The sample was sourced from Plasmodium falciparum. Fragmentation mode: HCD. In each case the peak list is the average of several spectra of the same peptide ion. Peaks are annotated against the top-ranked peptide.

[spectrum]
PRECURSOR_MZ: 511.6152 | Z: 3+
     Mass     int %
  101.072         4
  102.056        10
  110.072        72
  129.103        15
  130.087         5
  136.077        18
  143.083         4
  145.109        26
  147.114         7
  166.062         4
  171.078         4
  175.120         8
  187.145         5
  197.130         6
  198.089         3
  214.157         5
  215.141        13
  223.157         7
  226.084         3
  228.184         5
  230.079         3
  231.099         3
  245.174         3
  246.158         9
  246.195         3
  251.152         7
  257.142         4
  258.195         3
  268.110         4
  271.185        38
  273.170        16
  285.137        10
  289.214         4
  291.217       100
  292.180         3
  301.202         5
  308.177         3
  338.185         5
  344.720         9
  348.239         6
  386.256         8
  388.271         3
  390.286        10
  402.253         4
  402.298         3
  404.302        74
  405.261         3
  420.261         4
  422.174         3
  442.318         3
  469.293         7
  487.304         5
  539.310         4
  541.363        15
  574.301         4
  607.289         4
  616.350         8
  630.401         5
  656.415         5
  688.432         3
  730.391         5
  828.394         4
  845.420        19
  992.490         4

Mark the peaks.
101.072	Imm-Q
102.056	Imm-E
110.072	Imm-H
145.109	intact tag
187.145	LT-CO internal
197.130	LT-H2O internal
215.141	LT internal
223.157	HL-CO internal
230.079	ND internal
231.099	TE internal
245.174	a1
251.152	HL internal
257.142	FH-CO internal
271.185	y3²⁺
273.170	b1
285.137	FH internal
291.217	y1
344.720	y4²⁺
386.256	b2
404.302	y2
469.293	b3-H2O
487.304	b3
541.363	y3
574.301	y8²⁺
616.350	b4
688.432	y4
730.391	b5
828.394	b6-NH3
845.420	b6
992.490	b7

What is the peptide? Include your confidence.
#1 [iTRAQ4plex]-QLTENDFHLK[iTRAQ4plex] (almost certain)

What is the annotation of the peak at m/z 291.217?
The ion observed at m/z 291.217 is y1. It represents the last residue (K), charge 1+.